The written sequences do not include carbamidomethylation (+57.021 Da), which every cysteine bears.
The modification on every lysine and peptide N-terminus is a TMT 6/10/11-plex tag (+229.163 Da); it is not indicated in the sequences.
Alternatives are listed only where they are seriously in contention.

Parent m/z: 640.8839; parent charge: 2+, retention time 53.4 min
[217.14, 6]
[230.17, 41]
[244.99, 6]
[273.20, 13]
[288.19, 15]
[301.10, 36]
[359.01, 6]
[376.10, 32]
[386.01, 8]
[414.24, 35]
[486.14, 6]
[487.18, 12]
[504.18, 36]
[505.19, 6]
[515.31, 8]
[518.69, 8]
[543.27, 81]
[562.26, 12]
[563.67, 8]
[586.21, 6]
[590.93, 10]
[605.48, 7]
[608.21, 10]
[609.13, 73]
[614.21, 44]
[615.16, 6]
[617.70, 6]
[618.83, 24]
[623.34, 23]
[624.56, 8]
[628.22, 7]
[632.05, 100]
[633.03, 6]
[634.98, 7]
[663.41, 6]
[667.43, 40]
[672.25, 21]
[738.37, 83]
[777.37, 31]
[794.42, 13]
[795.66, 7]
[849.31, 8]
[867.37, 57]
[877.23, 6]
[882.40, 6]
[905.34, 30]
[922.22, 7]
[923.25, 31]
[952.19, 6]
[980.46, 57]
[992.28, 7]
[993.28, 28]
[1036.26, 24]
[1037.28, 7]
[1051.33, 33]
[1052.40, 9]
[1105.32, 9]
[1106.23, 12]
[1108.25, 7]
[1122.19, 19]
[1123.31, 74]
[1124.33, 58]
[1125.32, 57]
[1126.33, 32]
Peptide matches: {"ALEAYQK": "99%"}
Modified residues: only the fixed ones | Formula: C53[13C]8H99N11[15N]2O16 | From protein: Cytosolic non-specific dipeptidase (Cndp2, Q9D1A2) | Location: 143-149 | Species: Mus musculus | Precursor neutral mass: 1279.753 Da
Annotation:
ion	m/z
precursor-H2O^2+	632.05
y(4)	738.37
b(3)	543.27
y(6)	980.46
y(5)	867.37
b(4)	614.21
y(3)	667.43
y(2)	504.18
b(1)	301.10
b(2)	414.24
y(1)	376.10
b(5)	777.37
b(6)	905.34
a(1)	273.20
y(2)-NH3	487.18
a(3)	515.31
y(5)-H2O	849.31
a(4)	586.21
y(2) isotope	505.19
y(2)-H2O	486.14
b(4) isotope	615.16

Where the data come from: Sample species: Mus musculus. Recorded for this sample: material: jejunal tissue. The peptides come from proteins digested with trypsin. The peptide ions were fragmented by CID; the mass spectrometer was Orbitrap Fusion Lumos. Fragment m/z values are accurate only to about 0.5.